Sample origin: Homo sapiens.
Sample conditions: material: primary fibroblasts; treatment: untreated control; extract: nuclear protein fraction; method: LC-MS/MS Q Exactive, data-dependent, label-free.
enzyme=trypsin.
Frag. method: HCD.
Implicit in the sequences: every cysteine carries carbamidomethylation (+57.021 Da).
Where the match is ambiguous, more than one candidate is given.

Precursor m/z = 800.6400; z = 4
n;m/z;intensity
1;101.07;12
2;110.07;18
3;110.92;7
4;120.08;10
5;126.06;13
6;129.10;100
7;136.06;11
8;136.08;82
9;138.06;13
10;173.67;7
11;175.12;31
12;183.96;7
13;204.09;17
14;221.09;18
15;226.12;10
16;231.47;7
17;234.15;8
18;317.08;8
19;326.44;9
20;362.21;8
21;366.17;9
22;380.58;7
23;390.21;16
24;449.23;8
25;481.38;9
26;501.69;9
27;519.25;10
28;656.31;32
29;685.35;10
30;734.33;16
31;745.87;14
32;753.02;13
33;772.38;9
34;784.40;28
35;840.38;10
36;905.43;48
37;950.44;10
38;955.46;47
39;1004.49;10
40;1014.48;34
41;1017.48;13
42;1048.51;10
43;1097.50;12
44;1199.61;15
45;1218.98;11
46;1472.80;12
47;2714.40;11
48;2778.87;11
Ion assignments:
y1	175.12
y3	390.21
y5	656.31
y6	784.40
y10	1199.61
y12++	745.87
y15++	905.43
b2	221.09
b5	519.25
b9	1004.49
b7-H2O	772.38
immonium Q	101.07
immonium H	110.07
immonium F	120.08
immonium Y	136.08
Suggested sequence: YGVQADRVDKSAVGFDYQGKTEKHESQR picked at isotope +1, 0.60 / YGVQ[+0.9840]ADRVDKSAVGFDYQGKTEKHESQR, 0.25
From protein: Src substrate cortactin (CTTN, Q14247)
Residues: 162-189
Protein's organism: Homo sapiens
Precursor neutral mass: 3198.531 Da (M+1 peak)